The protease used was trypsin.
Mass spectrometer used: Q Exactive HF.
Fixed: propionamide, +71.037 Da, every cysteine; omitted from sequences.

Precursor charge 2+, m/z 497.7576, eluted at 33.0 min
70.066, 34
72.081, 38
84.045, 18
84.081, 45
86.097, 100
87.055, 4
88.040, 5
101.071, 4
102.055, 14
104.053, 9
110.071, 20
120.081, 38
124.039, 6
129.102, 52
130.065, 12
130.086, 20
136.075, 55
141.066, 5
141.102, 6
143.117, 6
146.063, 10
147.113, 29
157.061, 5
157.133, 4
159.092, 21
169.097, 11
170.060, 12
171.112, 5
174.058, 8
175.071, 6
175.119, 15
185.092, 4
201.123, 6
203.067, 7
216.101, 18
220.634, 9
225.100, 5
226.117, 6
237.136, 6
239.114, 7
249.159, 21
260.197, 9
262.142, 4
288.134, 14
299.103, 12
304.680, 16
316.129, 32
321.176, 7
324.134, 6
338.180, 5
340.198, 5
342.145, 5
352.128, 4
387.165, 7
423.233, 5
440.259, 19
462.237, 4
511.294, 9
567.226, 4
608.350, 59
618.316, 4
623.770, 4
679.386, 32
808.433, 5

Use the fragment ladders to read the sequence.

Precursor (2+) at m/z 497.7576: neutral mass 993.501 Da.

Start at 19.018 (water plus a proton) and follow the y series from the C-terminus:
y1 175.119: +156.101 = R
y 440.259: +265.140 = a gap that fits H + K (order open)
y 511.294: +71.035 = A
y 608.350: +97.056 = P
y 679.386: +71.036 = A
y 808.433: +129.047 = E
Last y ion to whole peptide (MH+): 186.07 = W

b series (read from the N-terminus; start 1.007, a proton):
b2 316.129: +315.122 = a gap that fits E + W (order open)
b3 387.165: +71.036 = A

These singly charged ions give only part of the sequence: WEAPA[265.140]R.

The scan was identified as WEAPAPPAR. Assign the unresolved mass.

265.140 Da is PPA, whose residues add up to 265.143.
Peptide mass: 993.503 Da (calculated).

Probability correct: 99%
Peaks accounted for: 70.07 -> imm(P), 84.05 -> imm(E-H2O), 102.06 -> imm(E), 159.09 -> imm(W), 175.12 -> y1, 220.63 -> y4 2+, 288.13 -> a2, 304.68 -> y6 2+, 316.13 -> b2, 340.20 -> y7 2+, 387.17 -> b3, 423.23 -> y4-NH3, 440.26 -> y4, 511.29 -> y5, 608.35 -> y6, 679.39 -> y7, 808.43 -> y8